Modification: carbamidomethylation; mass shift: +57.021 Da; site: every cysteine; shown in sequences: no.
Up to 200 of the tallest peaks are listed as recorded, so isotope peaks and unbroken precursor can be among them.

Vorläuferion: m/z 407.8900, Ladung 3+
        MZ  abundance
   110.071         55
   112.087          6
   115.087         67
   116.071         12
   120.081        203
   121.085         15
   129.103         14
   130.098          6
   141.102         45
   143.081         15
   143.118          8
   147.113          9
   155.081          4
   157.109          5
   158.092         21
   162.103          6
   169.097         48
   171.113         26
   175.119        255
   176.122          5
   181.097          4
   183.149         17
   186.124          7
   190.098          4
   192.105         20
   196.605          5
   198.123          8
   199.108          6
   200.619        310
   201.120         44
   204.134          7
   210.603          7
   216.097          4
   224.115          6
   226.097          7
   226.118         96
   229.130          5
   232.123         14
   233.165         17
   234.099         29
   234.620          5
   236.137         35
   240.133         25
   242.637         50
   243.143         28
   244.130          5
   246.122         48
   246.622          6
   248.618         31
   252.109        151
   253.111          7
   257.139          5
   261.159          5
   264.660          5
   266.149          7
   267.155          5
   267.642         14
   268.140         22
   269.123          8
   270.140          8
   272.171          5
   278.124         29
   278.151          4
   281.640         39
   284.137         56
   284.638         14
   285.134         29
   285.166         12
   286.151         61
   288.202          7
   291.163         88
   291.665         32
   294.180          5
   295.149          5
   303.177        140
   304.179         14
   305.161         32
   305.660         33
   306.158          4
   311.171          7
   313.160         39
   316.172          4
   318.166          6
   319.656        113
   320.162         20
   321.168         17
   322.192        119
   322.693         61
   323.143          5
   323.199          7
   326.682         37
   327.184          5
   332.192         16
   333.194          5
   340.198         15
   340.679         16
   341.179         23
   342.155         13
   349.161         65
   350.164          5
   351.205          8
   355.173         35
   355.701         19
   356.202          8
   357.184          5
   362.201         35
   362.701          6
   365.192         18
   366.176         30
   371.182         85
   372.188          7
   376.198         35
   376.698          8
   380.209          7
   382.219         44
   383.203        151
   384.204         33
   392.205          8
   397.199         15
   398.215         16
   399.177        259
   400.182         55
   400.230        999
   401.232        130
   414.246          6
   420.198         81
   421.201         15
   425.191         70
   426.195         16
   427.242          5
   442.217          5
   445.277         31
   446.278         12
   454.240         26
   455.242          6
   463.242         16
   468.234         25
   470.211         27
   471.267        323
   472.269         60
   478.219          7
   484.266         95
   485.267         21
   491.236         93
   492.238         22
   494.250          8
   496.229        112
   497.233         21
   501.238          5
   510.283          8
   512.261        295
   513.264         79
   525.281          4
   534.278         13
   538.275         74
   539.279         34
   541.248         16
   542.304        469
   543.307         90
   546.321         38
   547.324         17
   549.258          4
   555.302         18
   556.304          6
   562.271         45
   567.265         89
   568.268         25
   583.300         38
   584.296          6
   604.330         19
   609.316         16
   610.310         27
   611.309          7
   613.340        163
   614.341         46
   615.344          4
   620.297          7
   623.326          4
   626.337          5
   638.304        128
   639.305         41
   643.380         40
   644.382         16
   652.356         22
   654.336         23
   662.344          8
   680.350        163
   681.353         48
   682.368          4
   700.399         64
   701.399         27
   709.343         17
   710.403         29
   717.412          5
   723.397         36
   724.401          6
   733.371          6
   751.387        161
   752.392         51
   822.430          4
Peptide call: GGHFIPAAAPQR (confidence 90%)
Modifications: none
Chemical formula: C55H84N18O14
Error: +5.5 ppm
Intensity explained: 67%
Bond coverage: 9 of 11
Species: Homo sapiens
Measured neutral mass: 1220.648 Da
Order not fixed by the main ion series: G1-H3
Peak labels: y3 400.230; y5 542.304; y4 471.267; y3^2+ 200.619; b5 512.261; b4 399.177; y1 175.119; Imm-F 120.081; y6 613.340; b7 680.350; b8 751.387; b3 252.109; y3-NH3 383.203; y2 303.177; y3 isotope 401.232; PQ internal 226.118; a5 484.266; y5 isotope 543.307; a4 371.182; b5 isotope 513.264; AA-CO internal 115.087; y2-NH3 286.151; y4 isotope 472.269; b4 isotope 400.182; Imm-H 110.071; b8 isotope 752.392; b7 isotope 681.353; PA internal 169.097; y6 isotope 614.341; PA-CO internal 141.102; y3^2+ isotope 201.120; y3-H2O 382.219; a8 723.397; b8^2+ 376.198; y4^2+ 236.137; y3-NH3 isotope 384.204; b6^2+ 305.161; b3-H2O 234.099; HF internal 285.134; y4-NH3 454.240; PAA internal 240.133; a7 652.356; a5 isotope 485.267; y1-NH3 158.092; y3-NH3^2+ 192.105; y7^2+ 355.701; FI-CO internal 233.165; HFI internal 398.215; b7^2+ 340.679; b6 609.316; Imm-F isotope 121.085; AA internal 143.081; y2 isotope 304.179; GHF internal 342.155; y2-H2O 285.166; b8^2+ isotope 376.698; b5-H2O 494.250; PQ-CO internal 198.123; b7-H2O 662.344; y7^2+ isotope 356.202; a4 isotope 372.188; PAAA internal 311.171; b3 isotope 253.111; a3 224.115; b8-H2O 733.371; GHFI internal 455.242; Imm-R-NH3 112.087; a8 isotope 724.401; y1-H2O 157.109; y1 isotope 176.122; HF-CO internal 257.139; FI internal 261.159; y5-NH3 525.281; b9 822.430; y6 2nd isotope 615.344

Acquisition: The analysed material came from Homo sapiens. Fragmentation type: HCD.